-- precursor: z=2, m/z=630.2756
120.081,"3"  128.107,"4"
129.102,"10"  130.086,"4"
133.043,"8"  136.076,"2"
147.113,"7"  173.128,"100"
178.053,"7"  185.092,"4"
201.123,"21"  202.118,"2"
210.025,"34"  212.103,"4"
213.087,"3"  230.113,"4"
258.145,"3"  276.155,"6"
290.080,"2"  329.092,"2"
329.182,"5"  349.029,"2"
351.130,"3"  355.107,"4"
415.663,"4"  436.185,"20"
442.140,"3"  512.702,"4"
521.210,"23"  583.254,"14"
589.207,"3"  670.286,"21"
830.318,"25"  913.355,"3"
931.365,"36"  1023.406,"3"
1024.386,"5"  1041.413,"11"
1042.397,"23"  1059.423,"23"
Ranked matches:
1) TVQTC(+57.02)SFC(+57.02)EK (prob. 99%)
Calculated monoisotopic mass: 1258.5322 Da | Intensity explained: 82% | Bond coverage: 8 of 9 | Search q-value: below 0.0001 | Protein's organism: Trichoplusia ni | Neutral mass: 1258.537 Da | Order not shown by the fragments: T1-V2
Annotation:
120.081,"3"[immonium F]  128.107,"4"[n/a]
129.102,"10"[y1-H2O]  130.086,"4"[y1-NH3]
133.043,"8"[immonium C(cam)]  136.076,"2"[n/a]
147.113,"7"[y1]  173.128,"100"[a2]
178.053,"7"[n/a]  185.092,"4"[n/a]
201.123,"21"[b2]  202.118,"2"[QT-CO internal]
210.025,"34"[n/a]  212.103,"4"[QT-H2O internal]
213.087,"3"[n/a]  230.113,"4"[QT internal]
258.145,"3"[y2-H2O]  276.155,"6"[y2]
290.080,"2"[C(+57.02)E internal]  329.092,"2"[n/a]
329.182,"5"[b3]  349.029,"2"[n/a]
351.130,"3"[n/a]  355.107,"4"[n/a]
415.663,"4"[y6++]  436.185,"20"[y3]
442.140,"3"[n/a]  512.702,"4"[n/a]
521.210,"23"[y8-H2O++]  583.254,"14"[y4]
589.207,"3"[n/a]  670.286,"21"[y5]
830.318,"25"[y6]  913.355,"3"[y7-H2O]
931.365,"36"[y7]  1023.406,"3"[n/a]
1024.386,"5"[n/a]  1041.413,"11"[y8-H2O]
1042.397,"23"[y8-NH3]  1059.423,"23"[y8]

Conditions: Species: Trichoplusia ni. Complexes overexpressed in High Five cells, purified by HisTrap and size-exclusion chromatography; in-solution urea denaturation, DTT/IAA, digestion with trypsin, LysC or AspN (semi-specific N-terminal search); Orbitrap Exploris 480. Sample details: strain: High Five cells; material: purified recombinant human UBR4/KCMF1/CALM1 complex with copurified insect proteins; extract: HisTrap affinity and size-exclusion purification. Enzyme: trypsin. Setup: Orbitrap Exploris 480, HCD.